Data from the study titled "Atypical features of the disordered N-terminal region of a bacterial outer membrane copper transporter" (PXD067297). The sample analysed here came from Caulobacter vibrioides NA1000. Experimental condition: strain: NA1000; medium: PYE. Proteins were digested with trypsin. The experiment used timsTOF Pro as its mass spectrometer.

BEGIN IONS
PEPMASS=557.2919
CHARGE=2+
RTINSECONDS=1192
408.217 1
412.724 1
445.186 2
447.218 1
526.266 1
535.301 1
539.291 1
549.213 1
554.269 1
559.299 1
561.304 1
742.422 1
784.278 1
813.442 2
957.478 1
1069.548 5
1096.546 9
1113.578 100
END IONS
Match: RGFVTYTNR
Conf.: fair, 70%
Precursor neutral mass: 1112.569 Da
Peak identities:
* 561.30 = b5
* 957.48 = y8
* 1113.58 = p